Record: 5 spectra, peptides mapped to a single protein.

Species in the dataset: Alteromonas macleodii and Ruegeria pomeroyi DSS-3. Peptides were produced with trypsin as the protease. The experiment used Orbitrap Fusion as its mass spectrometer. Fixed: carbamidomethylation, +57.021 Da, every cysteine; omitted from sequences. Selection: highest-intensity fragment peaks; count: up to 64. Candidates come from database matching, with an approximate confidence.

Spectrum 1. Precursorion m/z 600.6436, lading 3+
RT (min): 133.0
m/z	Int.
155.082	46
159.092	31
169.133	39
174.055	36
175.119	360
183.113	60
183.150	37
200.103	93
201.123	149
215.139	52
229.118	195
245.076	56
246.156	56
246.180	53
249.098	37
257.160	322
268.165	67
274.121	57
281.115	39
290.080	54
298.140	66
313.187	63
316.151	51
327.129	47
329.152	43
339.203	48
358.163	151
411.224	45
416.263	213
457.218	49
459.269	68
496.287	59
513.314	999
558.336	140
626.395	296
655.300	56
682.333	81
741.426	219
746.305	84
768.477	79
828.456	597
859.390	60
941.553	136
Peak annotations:
  155.082 PG internal
  175.119 y1
  201.123 a2
  229.118 b2
  245.076 DE internal
  246.156 y2
  257.160 y5(2+)
  268.165 LPG internal
  274.121 CI internal
  290.080 EC internal
  298.140 ISD-18 internal
  316.151 ISD internal
  339.203 PGIA internal
  358.163 b3
  416.263 y4
  496.287 y5-17
  513.314 y5
  626.395 y6
  741.426 y7
  746.305 b6
  828.456 y8
  859.390 b7
Possible identities:
- LDEVECIISDLPGIAR 0.99

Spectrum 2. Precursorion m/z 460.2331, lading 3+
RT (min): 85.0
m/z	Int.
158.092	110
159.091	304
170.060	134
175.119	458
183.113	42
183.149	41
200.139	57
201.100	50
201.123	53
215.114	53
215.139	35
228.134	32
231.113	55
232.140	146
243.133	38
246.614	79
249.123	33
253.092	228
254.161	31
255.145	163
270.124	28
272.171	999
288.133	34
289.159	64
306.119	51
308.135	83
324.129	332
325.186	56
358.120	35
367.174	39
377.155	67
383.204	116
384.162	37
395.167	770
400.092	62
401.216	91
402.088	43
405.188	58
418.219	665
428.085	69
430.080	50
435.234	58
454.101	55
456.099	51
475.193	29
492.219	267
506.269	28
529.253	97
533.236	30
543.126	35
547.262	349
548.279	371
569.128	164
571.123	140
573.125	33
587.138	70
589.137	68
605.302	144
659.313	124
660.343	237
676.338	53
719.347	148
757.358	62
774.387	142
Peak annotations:
  158.092 y1-17
  159.091 immonium W
  175.119 y1
  200.139 IN-28 internal
  201.100 y3-17(2+)
  215.114 y2-17
  215.139 LE-28 internal
  228.134 IN internal
  232.140 y2
  243.133 LE internal
  246.614 b5(2+)
  253.092 b2
  306.119 b3-18
  324.129 b3
  325.186 PIN internal
  367.174 a4
  377.155 b4-18
  395.167 b4
  418.219 y3
  435.234 y7-18(2+)
  492.219 b5
  529.253 y4-18
  547.262 y4
  605.302 b6
  660.343 y5
  719.347 b7
  757.358 y6-17
  774.387 y6
Possible identities:
- DHAAPINLEWGR 0.99

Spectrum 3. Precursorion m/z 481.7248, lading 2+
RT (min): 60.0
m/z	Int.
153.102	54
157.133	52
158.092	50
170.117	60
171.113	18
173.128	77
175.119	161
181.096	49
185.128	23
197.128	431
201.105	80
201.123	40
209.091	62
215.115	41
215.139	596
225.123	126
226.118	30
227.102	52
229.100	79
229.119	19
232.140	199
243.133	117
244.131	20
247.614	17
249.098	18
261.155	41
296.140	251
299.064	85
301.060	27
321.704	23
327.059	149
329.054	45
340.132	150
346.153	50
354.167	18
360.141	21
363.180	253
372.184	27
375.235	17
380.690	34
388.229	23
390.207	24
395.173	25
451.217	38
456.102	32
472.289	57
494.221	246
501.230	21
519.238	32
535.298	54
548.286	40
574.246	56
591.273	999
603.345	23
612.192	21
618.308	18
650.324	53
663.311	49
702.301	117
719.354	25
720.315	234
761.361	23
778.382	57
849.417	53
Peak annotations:
  158.092 y1-17
  175.119 y1
  201.105 PM-28 internal
  209.091 EP-18 internal
  215.115 y2-17
  215.139 a2
  225.123 b2-18
  227.102 EP internal
  229.100 PM internal
  232.140 y2
  243.133 b2
  247.614 y4(2+)
  296.140 y5(2+)
  346.153 y3-17
  354.167 b3-18
  360.141 PMM internal
  363.180 y3
  451.217 b4-18
  494.221 y4
  574.246 y5-17
  591.273 y5
  702.301 y6-18
  720.315 y6
Possible identities:
- EIEPMMGR 0.99
Another precursor seems to contribute: LAQDFNVR (2+, m/z 481.76): b2 185.128, y3 388.229, y4 535.298, y5 650.324, y6 778.382, y7 849.417

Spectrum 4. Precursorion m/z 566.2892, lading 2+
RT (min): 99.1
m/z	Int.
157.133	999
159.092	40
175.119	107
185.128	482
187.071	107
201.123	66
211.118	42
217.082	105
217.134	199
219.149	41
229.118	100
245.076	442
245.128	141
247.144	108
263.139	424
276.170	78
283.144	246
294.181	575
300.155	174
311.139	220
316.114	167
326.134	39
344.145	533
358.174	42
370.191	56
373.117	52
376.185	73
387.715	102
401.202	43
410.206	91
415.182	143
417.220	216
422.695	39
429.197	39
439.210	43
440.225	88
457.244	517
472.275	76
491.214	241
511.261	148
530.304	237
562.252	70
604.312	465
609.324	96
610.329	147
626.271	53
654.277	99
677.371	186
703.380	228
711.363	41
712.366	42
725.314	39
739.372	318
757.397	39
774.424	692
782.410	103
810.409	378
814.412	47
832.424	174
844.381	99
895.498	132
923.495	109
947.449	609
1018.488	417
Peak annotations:
  157.133 a2
  185.128 b2
  276.170 y2-18
  294.181 y2
  300.155 b3
  316.114 ADE internal
  326.134 DEV-18 internal
  344.145 DEV internal
  358.174 EVF-18 internal
  376.185 EVF internal
  401.202 a4
  410.206 VFY internal
  415.182 ADEV internal
  429.197 b4
  457.244 y3
  491.214 DEVF internal
  604.312 y4
  703.380 y5
  814.412 y6-18
  832.424 y6
  947.449 y7
  1018.488 y8
Possible identities:
- LADEVFYFK 0.99
Another precursor seems to contribute: ARPDAVEALPFLGQGR (3+, m/z 566.31): y1 175.119, y4 417.220, b4 440.225, b5 511.261, y5 530.304, b6 610.329, y6 677.371, b7 739.372, y7 774.424, b8 810.409, b9 923.495

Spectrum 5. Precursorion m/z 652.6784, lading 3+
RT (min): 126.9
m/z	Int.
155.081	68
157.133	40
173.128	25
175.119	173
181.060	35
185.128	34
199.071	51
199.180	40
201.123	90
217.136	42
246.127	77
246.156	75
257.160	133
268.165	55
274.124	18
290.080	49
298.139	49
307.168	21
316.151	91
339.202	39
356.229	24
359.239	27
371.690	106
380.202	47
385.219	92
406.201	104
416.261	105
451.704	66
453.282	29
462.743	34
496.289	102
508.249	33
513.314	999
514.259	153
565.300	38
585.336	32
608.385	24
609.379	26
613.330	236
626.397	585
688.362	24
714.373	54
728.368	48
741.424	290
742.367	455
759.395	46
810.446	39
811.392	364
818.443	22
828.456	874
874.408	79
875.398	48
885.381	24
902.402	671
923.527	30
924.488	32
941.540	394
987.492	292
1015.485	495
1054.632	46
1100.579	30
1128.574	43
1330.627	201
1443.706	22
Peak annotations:
  155.081 PG internal
  157.133 IA-28 internal
  173.128 IS-28 internal
  175.119 y1
  185.128 IA internal
  201.123 IS internal
  246.156 y2
  257.160 y5(2+)
  268.165 LPG internal
  290.080 EC internal
  298.139 ISD-18 internal
  307.168 b5(2+)
  316.151 ISD internal
  339.202 PGIA internal
  359.239 y3
  371.690 b6(2+)
  385.219 b3
  416.261 y4
  451.704 b7(2+)
  496.289 y5-17
  508.249 b8(2+)
  513.314 y5
  514.259 b4
  585.336 a5
  613.330 b5
  626.397 y6
  714.373 a6
  741.424 y7
  742.367 b6
  810.446 y8-18
  828.456 y8
  874.408 a7
  885.381 b7-17
  902.402 b7
  923.527 y9-18
  941.540 y9
  987.492 a8
  1015.485 b8
  1054.632 y10
  1100.579 a9
  1128.574 b9
  1330.627 b11
  1443.706 b12
Possible identities:
- RLDEVECIISDLPGIAR 0.99

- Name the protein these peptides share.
  Glutamine synthetase family protein (SPO1300, Q5LTW2, Ruegeria pomeroyi).

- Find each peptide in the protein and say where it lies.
  RLDEVECIISDLPGIAR (20-36), LDEVECIISDLPGIAR (21-36), EIEPMMGR (156-163), LADEVFYFK (224-232), DHAAPINLEWGR (319-330).

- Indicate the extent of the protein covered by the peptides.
  A total of 46 of 452 residues (10%).